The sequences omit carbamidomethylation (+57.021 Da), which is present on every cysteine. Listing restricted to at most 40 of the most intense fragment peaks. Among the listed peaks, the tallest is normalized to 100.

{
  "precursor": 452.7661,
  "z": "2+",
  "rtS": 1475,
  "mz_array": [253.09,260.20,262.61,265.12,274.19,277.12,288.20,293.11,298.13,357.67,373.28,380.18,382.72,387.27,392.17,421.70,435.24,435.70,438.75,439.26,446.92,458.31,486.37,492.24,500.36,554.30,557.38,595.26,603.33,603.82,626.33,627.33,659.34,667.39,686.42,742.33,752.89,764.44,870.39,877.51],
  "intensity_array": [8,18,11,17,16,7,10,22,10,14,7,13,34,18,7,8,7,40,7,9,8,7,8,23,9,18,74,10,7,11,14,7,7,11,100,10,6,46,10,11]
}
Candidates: {"AFEGIVIR": "99%"}
Molecular formula: C42H69N11O11; Calculated monoisotopic mass: 903.5178 Da; Protein: Large ribosomal subunit protein bL19 (rplS, Q1D6I1); Taxon: Myxococcus xanthus
Fragment assignments:
- 288.20: y2
- 387.27: y3
- 500.36: y4
- 557.38: y5
- 686.42: y6

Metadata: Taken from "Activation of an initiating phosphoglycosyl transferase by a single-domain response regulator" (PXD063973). Taxon: Myxococcus xanthus DK 1622. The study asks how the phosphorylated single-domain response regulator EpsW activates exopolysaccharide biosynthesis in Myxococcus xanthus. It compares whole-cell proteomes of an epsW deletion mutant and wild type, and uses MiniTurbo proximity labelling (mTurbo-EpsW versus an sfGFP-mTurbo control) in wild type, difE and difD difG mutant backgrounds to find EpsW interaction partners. Recorded for this sample: strain: DK1622 background; material: cells. The protein sample was treated with trypsin for digestion. Instrument: Orbitrap Exploris 480; fragmentation: HCD.